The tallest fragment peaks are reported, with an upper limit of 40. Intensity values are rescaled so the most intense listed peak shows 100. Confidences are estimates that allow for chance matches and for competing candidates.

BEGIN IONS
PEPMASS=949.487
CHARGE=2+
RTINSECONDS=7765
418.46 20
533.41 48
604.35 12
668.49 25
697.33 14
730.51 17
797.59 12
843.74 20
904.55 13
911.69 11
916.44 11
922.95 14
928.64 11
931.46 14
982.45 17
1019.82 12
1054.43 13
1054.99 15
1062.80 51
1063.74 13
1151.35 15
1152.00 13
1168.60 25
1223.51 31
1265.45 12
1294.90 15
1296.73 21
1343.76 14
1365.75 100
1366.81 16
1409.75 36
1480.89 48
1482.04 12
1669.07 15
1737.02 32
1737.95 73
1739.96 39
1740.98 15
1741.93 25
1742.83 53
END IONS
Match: (+304.21)-LDAAC(+57.02)FWQIWQR, probability 0.99
Elemental formula: C82[13C]7H129N21[15N]2O21S | Share of listed intensity explained: 44% | From protein: Secretagogin (Scgn, Q91WD9) | Protein's organism: Mus musculus
Peak assignments:
* 730.51 = y5
* 916.44 = y6 +W
* 1223.51 = y8 +C(+57.02)F
* 1294.90 = y9 +A
* 1365.75 = y10 +A
* 1480.89 = y11 +D
* 418.46 = b1 +(+304.21)-L
* 533.41 = b2 +D
* 604.35 = b3 +A
* 982.45 = b6 +AC(+57.02)F
* 1168.60 = b7 +W
* 1296.73 = b8 +Q
* 1409.75 = b9 +I
* 1366.81 = y10 isotope
* 1482.04 = y11 isotope

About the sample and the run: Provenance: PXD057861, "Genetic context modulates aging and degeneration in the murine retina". This one is from Mus musculus. The enzyme used for digestion was trypsin. Fragment spectra were generated by CID and measured on Orbitrap Eclipse. MS2 resolution: low (0.5 m/z tolerance).